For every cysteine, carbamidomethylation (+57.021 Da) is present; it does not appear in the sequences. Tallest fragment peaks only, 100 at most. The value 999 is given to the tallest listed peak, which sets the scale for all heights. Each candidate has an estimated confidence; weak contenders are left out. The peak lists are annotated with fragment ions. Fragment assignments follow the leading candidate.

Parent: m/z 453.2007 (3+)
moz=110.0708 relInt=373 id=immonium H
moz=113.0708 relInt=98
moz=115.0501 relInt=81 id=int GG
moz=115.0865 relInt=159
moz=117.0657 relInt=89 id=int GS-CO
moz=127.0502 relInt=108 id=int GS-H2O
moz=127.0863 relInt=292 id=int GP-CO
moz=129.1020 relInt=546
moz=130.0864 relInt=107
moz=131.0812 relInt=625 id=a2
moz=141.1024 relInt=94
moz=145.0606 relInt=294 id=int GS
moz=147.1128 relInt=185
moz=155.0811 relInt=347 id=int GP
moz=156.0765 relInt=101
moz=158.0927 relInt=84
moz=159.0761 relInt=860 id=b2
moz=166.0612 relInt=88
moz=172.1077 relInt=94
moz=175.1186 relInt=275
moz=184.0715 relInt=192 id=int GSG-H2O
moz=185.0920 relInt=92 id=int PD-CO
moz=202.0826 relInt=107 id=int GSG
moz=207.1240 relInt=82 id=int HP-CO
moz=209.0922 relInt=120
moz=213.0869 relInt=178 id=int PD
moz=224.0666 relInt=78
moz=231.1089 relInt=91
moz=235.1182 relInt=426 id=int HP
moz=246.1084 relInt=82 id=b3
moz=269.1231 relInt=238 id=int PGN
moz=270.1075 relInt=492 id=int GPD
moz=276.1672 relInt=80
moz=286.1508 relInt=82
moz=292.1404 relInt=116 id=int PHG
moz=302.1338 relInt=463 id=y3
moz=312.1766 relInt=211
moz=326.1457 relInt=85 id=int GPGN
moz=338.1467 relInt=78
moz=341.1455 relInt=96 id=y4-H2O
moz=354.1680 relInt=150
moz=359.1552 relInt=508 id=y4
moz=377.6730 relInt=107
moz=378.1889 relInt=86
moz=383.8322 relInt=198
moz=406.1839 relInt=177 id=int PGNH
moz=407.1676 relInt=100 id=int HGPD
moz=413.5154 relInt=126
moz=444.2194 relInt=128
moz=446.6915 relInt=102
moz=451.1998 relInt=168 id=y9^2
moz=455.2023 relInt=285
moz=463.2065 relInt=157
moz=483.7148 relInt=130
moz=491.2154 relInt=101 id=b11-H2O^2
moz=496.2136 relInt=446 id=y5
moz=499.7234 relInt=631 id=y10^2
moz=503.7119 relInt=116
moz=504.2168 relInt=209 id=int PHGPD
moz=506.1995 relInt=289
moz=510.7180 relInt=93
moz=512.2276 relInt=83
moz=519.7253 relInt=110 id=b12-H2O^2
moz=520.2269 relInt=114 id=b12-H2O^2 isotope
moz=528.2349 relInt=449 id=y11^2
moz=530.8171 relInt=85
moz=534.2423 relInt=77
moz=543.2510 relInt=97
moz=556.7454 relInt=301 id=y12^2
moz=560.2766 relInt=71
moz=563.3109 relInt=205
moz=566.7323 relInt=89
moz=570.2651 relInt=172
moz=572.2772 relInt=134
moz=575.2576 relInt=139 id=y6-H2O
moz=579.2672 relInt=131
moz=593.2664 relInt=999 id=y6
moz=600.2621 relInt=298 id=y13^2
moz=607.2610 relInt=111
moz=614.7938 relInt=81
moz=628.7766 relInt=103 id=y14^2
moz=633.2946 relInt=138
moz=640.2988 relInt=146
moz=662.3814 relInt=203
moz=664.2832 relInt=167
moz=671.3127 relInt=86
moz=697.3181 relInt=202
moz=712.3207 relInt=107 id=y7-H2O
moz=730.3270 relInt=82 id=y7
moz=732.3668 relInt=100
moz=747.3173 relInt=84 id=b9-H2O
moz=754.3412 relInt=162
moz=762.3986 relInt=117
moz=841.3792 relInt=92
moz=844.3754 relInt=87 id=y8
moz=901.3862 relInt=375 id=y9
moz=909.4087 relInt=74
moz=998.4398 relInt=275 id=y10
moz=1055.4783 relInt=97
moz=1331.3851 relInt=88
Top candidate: TGSGGPGNHPHGPDA [firm]
Modifications: none | Elemental formula: C55H80N20O21 | Organism: Homo sapiens | Order not fixed by the main ion series: P13-A15

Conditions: Sampled organism(s): Homo sapiens. Sample conditions: clinical group: histologically normal; time: adult; material: platelets; extract: SDS-PAGE gel protein fractionation; method: gel fractionation, LTQ Orbitrap Elite; fraction: 08. Fragmentation = HCD.